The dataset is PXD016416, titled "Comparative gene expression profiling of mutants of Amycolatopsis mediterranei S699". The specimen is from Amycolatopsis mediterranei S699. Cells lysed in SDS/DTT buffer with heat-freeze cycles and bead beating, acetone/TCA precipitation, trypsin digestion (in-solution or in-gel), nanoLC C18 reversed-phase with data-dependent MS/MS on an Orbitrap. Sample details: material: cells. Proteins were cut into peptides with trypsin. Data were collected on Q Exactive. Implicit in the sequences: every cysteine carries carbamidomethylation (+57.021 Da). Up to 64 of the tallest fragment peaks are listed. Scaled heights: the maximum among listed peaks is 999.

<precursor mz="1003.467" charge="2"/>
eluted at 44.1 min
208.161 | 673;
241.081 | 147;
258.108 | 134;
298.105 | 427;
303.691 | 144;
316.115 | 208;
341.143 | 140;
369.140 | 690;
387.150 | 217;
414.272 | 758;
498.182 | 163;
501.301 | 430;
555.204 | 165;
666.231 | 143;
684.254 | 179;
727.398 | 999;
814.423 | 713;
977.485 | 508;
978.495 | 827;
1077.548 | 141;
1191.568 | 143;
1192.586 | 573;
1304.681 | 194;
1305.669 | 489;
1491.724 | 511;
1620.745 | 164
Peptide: EEGAEGELDVYSPESPLGK - 99%
Formula: C86H132N20O35 | Calculated mass: 2004.9164 Da | Bonds covered: 9 of 18 | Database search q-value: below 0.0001 | From protein: Transcription elongation factor GreA (greA, A0A9R0P5M4) | Position in protein: 114-132 | Protein's organism: Amycolatopsis mediterranei | Order not shown by the fragments: E1-G3, E5-E7, D9-V10, P13-E14, P16-K19
Explained peaks:
241.081 b2-H2O
258.108 int(EGA)
298.105 b3-H2O
316.115 b3
369.140 b4-H2O
387.150 b4
414.272 y4
498.182 b5-H2O
501.301 y5
555.204 b6-H2O
684.254 b7-H2O
727.398 y7
814.423 y8
977.485 y9
1191.568 y11
1304.681 y12